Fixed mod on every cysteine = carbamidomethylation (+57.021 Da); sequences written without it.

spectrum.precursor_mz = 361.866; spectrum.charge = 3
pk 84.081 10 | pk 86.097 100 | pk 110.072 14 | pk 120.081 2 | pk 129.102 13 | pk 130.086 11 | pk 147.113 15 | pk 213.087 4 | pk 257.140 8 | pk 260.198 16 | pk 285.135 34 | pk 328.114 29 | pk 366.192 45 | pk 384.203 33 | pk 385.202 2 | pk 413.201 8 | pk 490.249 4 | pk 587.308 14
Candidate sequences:
1) HFVLPDDIK	0.99
Modifications: none | Cleavages seen: 6 of 8 | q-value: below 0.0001 | Measured neutral mass: 1082.576 Da | Order not fixed by the main ion series: H1-F2
Interpreted peaks: y1 147.113, y2 260.198, y4 490.249, y5 587.308, b2 285.135, b3 384.203, y1-H2O 129.102, y1-NH3 130.086, b3-H2O 366.192, a2 257.140, int PD 213.087, int PDD 328.114, immonium K-NH3 84.081, immonium L/I 86.097, immonium H 110.072, immonium F 120.081

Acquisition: Sample origin: Microbacterium sp. Sample details: strain: HG3. Enzymatic digestion was performed using trypsin. Instrument used: Q Exactive HF.